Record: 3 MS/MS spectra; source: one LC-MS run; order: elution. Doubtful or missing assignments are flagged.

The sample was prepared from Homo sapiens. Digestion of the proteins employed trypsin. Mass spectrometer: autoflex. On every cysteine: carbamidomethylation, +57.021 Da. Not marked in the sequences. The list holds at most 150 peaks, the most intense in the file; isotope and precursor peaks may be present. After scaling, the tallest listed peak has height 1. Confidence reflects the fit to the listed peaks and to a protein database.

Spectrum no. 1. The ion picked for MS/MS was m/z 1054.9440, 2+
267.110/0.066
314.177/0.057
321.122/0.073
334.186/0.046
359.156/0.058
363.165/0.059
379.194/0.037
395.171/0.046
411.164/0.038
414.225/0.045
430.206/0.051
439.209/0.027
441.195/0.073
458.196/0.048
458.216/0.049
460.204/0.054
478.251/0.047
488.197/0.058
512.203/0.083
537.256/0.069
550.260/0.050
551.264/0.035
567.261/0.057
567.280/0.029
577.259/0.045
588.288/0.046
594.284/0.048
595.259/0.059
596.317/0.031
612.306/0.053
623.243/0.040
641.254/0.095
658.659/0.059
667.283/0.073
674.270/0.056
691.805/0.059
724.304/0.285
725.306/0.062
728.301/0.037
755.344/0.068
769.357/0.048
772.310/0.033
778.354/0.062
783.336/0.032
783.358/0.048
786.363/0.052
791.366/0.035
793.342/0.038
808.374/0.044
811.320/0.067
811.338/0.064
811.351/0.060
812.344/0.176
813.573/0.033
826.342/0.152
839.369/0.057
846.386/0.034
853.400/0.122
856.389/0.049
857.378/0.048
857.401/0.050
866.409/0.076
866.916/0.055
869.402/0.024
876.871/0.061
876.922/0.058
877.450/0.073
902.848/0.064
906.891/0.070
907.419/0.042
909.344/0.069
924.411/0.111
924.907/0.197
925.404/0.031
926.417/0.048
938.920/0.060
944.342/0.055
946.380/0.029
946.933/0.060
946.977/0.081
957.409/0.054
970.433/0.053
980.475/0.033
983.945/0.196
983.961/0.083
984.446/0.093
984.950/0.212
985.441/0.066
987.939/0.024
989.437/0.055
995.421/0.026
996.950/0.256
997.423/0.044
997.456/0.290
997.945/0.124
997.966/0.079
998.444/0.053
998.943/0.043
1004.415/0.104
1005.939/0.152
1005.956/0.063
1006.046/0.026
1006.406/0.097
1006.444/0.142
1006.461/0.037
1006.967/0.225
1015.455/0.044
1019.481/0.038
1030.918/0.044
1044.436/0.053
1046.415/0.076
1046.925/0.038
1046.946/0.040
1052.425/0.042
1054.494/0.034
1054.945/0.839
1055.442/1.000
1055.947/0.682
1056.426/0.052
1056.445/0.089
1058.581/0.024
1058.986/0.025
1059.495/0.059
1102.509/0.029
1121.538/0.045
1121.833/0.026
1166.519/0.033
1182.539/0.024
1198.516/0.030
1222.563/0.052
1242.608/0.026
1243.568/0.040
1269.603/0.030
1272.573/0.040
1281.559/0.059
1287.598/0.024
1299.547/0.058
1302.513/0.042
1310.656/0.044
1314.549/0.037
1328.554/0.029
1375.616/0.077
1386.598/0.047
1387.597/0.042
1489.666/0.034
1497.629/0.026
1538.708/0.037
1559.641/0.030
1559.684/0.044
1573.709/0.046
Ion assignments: 411.164: y3 | 512.203: y4 | 641.254: y5 | 728.301: y6 | 944.342: y8 | 826.342: y15^2 | 924.411: y17^2 | 1004.415: y18^2 | 458.196: b4 | 595.259: b5 | 724.304: b6 | 811.338: b7 | 995.421: b9 | 1052.425: b10 | 414.225: y4-H3PO4 | 623.243: y5-H2O | 811.320: y7-H2O | 846.386: y8-H3PO4 | 1287.598: y13-H3PO4 | 577.259: b5-H2O | 793.342: b7-H2O | 783.336: a7 | 1005.956: p-H3PO4^2 | 1046.415: p-NH3^2 | 1054.945: p^2 | 725.306: b6 iso1 | 924.907: y17^2 iso1 | 925.404: y17^2 iso2 | 1046.925: p-NH3^2 iso1 | 1055.442: p^2 iso1 | 1055.947: p^2 iso2 | 1056.445: p^2 iso3
First choice: TCPVHESPSGIDTSETS[Phospho]PK (confidence 90%); TCPVHESPSGIDTSET[Phospho]SPK (confidence 5%)

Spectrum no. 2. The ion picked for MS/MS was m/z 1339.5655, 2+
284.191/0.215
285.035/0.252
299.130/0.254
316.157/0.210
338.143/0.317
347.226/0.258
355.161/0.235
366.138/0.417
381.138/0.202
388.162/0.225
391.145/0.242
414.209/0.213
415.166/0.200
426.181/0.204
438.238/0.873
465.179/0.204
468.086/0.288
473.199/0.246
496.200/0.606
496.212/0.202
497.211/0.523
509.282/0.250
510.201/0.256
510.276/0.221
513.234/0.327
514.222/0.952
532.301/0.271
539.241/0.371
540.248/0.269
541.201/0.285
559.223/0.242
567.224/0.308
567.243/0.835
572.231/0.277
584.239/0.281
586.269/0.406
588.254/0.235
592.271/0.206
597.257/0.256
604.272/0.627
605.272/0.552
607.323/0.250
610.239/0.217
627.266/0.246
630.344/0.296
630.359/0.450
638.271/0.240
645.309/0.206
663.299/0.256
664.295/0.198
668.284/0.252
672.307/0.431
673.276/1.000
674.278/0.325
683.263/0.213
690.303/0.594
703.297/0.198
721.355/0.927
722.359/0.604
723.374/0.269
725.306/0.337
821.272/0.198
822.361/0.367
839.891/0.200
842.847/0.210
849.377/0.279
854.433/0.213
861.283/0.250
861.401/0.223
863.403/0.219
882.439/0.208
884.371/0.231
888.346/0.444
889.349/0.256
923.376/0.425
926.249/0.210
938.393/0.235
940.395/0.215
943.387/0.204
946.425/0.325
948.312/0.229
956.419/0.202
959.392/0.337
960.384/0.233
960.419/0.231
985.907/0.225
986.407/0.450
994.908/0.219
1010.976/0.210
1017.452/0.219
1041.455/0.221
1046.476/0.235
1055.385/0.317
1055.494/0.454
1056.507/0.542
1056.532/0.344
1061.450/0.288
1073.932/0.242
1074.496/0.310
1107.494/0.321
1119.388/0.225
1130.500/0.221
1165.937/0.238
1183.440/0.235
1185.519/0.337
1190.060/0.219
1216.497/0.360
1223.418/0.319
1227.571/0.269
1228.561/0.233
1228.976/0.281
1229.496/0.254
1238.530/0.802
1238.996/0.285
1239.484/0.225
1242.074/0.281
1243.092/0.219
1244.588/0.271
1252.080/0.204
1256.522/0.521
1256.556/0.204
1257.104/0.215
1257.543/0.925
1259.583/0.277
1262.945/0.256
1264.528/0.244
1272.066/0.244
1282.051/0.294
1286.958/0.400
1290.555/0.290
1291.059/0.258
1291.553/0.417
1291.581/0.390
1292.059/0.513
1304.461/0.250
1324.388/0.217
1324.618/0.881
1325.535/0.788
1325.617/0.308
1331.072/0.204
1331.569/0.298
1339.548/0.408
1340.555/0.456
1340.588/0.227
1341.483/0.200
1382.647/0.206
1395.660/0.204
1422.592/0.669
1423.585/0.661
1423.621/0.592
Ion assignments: 438.238: y4 | 721.355: y7 | 888.346: y8 | 1325.535: y13 | 1422.592: y14 | 994.908: y20^2 | 1073.932: y22^2 | 690.303: b8 | 959.392: b11 | 1185.519: b13 | 1256.522: b14 | 861.401: y9-H3PO4 | 1130.500: y12-H3PO4 | 1227.571: y13-H3PO4 | 1324.618: y14-H3PO4 | 703.297: y14-NH3^2 | 1395.660: y15-H3PO4 | 839.891: y18-H3PO4^2 | 985.907: y20-H2O^2 | 986.407: y20-NH3^2 | 1216.497: y25-NH3^2 | 299.130: b4-H2O | 514.222: b6-H2O | 572.231: b7-NH3 | 672.307: b8-H2O | 673.276: b8-NH3 | 884.371: b10-H2O | 1238.530: b14-H2O | 1290.555: p-H3PO4^2 | 1331.072: p-NH3^2 | 355.161: internal GPEA | 496.200: internal PDGPE | 674.278: b8-NH3 iso1 | 722.359: y7 iso1 | 889.349: y8 iso1 | 1291.059: p-H3PO4^2 iso1 | 1291.553: p-H3PO4^2 iso2 | 1292.059: p-H3PO4^2 iso3 | 1325.617: y14-H3PO4 iso1 | 1331.569: p-NH3^2 iso1 | 1423.585: y14 iso1
First choice: SAASNTGTPDGPEAPPGPDAS[Phospho]PDASFGK (confidence 90%)

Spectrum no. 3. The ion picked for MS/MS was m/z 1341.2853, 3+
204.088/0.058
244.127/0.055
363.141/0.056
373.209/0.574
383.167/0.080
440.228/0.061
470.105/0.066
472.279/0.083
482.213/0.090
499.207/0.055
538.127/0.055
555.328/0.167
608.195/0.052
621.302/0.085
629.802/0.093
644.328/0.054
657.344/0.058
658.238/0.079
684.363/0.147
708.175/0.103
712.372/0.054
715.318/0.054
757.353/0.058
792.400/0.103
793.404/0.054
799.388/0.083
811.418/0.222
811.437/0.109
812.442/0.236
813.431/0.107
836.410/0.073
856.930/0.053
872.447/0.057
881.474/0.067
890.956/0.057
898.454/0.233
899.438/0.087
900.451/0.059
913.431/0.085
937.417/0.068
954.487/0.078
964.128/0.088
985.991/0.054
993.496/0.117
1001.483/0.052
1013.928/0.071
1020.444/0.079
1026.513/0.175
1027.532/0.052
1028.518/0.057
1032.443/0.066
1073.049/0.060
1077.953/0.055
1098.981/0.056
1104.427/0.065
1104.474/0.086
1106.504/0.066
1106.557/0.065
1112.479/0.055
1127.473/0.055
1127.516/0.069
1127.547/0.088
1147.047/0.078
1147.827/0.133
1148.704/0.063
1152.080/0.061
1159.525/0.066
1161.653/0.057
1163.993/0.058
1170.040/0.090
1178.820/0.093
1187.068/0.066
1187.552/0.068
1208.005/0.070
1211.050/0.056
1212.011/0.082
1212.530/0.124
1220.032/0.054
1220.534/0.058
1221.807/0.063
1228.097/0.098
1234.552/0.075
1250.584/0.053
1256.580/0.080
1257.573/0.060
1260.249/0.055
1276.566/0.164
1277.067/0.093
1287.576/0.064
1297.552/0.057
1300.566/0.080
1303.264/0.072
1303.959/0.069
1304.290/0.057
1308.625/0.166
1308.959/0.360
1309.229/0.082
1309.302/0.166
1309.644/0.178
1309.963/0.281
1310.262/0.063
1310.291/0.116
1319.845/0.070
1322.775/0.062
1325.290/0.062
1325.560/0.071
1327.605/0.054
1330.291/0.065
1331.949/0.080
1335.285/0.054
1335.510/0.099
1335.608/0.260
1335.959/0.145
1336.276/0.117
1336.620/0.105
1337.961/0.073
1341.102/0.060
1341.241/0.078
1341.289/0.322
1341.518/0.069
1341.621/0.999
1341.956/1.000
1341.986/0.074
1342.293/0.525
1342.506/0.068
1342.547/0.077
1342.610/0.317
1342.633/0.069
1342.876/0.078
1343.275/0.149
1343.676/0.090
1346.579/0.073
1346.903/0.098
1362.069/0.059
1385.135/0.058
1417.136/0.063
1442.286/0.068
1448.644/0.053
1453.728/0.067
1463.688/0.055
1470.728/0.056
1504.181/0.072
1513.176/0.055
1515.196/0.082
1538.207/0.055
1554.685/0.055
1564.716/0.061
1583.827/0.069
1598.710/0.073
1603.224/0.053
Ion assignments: 373.209: y3 | 472.279: y4 | 811.437: y7 | 898.454: y8 | 1026.513: y9 | 1470.728: y13 | 1583.827: y14 | 792.400: y14^2 | 1187.068: y22^2 | 555.328: b5 | 684.363: b6 | 799.388: b7 | 1127.547: b10 | 1256.580: b11 | 1112.479: b20^2 | 1220.032: b22^2 | 1276.566: b23^2 | 890.956: y16-H2O^2 | 1027.532: y19-H2O^2 | 1603.224: y29-H2O^2 | 1211.050: b22-H2O^2 | 1308.625: p-H3PO4^3 | 1335.285: p-H2O^3 | 1335.608: p-NH3^3 | 1341.289: p^3 | 1220.534: b22^2 iso1 | 1257.573: b11 iso1 | 1277.067: b23^2 iso1 | 1308.959: p-H3PO4^3 iso1 | 1309.302: p-H3PO4^3 iso2 | 1309.644: p-H3PO4^3 iso3 | 1341.621: p^3 iso1 | 1341.956: p^3 iso2 | 1342.293: p^3 iso3
First choice: KQQGLEDAEQELLS[Phospho]DDASSVSQIQSQTQSPQNVPEK (confidence 40%); KQQGLEDAEQELLSDDASSVS[Phospho]QIQSQTQSPQNVPEK (confidence 20%); KQQGLEDAEQELLSDDASS[Phospho]VSQIQSQTQSPQNVPEK (confidence 15%); KQQGLEDAEQELLSDDAS[Phospho]SVSQIQSQTQSPQNVPEK (confidence 10%)